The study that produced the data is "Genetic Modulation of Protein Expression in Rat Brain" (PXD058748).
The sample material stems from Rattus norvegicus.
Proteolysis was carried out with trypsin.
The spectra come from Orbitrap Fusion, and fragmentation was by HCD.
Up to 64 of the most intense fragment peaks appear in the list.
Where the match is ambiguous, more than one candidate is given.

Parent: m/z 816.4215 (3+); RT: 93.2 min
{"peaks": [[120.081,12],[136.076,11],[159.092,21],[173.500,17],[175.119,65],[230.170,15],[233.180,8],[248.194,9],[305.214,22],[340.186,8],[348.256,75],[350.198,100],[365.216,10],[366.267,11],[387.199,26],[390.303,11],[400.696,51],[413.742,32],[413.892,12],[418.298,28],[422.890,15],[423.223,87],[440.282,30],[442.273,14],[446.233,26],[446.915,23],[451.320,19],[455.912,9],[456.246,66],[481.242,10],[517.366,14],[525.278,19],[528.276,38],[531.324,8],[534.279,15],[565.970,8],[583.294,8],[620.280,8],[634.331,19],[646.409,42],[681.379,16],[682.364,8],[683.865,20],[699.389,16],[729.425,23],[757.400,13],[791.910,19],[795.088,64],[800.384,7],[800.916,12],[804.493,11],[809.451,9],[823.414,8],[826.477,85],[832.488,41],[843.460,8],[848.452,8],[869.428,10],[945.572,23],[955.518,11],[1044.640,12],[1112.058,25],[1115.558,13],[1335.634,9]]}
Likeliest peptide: (tmtpro)-LVEWIVM(ox)QC(cam)GPDVGRPDR - near certain, 99%
PTMs: a TMTpro tag on the N-terminus, oxidation on M7 and carbamidomethylation on C9 | Formula: C100[13C]7H172N28[15N]2O31S2 | Calculated mass: 2446.2422 Da | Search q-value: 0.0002
Peak assignments:
159.092,immonium W
175.119,y1
305.214,intact tag
350.198,y6^2
387.199,y3
390.303,a1
418.298,b1
517.366,b2
525.278,int PDVGR
583.294,y5-NH3
620.280,y11-NH3^2
646.409,b3
681.379,y6-H2O
682.364,y6-NH3
699.389,y6
795.088,precursor-CH4SO^3
804.493,a4
832.488,b4
945.572,b5
1044.640,b6